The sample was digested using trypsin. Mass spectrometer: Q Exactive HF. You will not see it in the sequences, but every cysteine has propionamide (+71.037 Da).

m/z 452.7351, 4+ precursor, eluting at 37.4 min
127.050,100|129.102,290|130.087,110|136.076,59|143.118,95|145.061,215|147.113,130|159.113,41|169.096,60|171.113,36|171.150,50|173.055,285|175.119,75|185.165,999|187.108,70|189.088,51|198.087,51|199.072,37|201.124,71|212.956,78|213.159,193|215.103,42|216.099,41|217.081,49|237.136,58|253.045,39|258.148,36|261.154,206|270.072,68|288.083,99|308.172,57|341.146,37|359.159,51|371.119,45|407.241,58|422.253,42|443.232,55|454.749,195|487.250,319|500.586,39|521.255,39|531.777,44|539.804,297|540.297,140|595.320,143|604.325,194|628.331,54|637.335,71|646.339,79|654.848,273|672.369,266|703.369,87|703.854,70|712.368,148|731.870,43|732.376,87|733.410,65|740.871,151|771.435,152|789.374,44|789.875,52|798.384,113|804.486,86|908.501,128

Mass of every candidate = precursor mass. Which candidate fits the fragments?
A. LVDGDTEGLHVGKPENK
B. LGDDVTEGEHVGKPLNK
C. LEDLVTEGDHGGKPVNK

A; LVDGDTEGLHVGKPENK.

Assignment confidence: 99%
Explained peaks:
| m/z | ion |
|---|---|
| 129.102 | y1-H2O |
| 130.087 | y1-NH3 |
| 143.118 | int GL-CO |
| 145.061 | int DG-CO |
| 147.113 | y1 |
| 171.113 | int GL |
| 173.055 | int DG |
| 185.165 | a2 |
| 187.108 | int VD-CO |
| 189.088 | int DT-CO |
| 199.072 | int DT-H2O |
| 213.159 | b2 |
| 215.103 | int VD |
| 217.081 | int DT |
| 237.136 | int HV |
| 261.154 | y2 |
| 288.083 | int DGD |
| 308.172 | y5^2+ |
| 341.146 | int PEN |
| 407.241 | int GLHV |
| 422.253 | int HVGK |
| 454.749 | y8^2+ |
| 487.250 | y4 |
| 539.804 | y10^2+ |
| 595.320 | y11-H2O^2+ |
| 604.325 | y11^2+ |
| 646.339 | y12-NH3^2+ |
| 654.848 | y12^2+ |
| 672.369 | y6 |
| 703.854 | y13-NH3^2+ |
| 712.368 | y13^2+ |
| 731.870 | y14-H2O^2+ |
| 740.871 | y14^2+ |
| 771.435 | y7 |
| 789.374 | y15-H2O^2+ |
| 789.875 | y15-NH3^2+ |
| 798.384 | y15^2+ |
| 908.501 | y8 |